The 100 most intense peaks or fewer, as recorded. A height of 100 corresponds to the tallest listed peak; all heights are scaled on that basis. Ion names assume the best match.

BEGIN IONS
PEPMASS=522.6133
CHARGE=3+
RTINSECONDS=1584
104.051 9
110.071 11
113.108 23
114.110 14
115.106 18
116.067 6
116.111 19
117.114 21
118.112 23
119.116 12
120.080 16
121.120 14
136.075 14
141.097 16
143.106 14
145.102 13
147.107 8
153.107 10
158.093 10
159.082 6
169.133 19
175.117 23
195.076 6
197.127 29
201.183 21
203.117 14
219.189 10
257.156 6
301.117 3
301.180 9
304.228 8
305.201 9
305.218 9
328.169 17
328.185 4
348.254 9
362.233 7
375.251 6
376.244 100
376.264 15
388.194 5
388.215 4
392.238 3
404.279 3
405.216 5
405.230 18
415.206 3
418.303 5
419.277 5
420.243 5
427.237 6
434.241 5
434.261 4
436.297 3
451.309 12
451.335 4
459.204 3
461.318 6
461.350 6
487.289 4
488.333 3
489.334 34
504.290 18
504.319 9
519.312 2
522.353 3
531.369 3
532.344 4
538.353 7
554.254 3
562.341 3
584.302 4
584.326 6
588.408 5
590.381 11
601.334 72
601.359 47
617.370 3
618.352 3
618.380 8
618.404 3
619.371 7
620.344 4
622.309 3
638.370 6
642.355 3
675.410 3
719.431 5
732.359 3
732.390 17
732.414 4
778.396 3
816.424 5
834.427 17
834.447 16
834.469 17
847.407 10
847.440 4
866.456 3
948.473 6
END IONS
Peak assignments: y1+ +R = 175.117 | y3+ +MV = 405.230 | y3++ = 203.117 | y4+ +V = 504.290 | y5+ +P = 601.359 | y5++ = 301.180 | y6+ +M = 732.390 | y7+ +D = 847.407 | y8+ +T = 948.473 | b1+ +[iTRAQ8plex]-A = 376.244 | b2+ +L = 489.334 | b3+ +E = 618.380 | b4+ +T = 719.431 | b5+ +D = 834.447 | y1-NH3+ = 158.093 | y2-NH3+ = 257.156 | y5-NH3+ = 584.326 | y7-H2O++ = 415.206 | b5-H2O+ = 816.424 | a1+ = 348.254 | a3+ = 590.381 | internal-PV-CO = 169.133 | internal-PV = 197.127 | internal-MPV = 328.169 | internal-PVMV = 427.237 | imm. M = 104.051 | tag reporter = 113.108 | tag reporter = 114.110 | tag reporter = 115.106 | tag reporter = 116.111 | tag reporter = 117.114 | tag reporter = 118.112 | tag reporter = 119.116 | tag reporter = 121.120
Peptide call: [iTRAQ8plex]-ALETDMPVMVR, probability 99%
Chemical formula: C60[13C]7H116N17[15N]O20S2
Precursor mass error: -5.1 ppm
Share of listed intensity explained: 55%
Cleavages seen: 9 of 10
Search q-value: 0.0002
Measured neutral mass: 1564.818 Da
Order taken from the database: M9-V10

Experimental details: The sample analysed here came from Arachis hypogaea. The sample: run type: fraction series; material: shell; extract: high-pH reversed-phase peptide fraction; itraq channels: mixed treatment conditions. The peptides come from proteins digested with trypsin. For these measurements the instrument was TripleTOF 5600.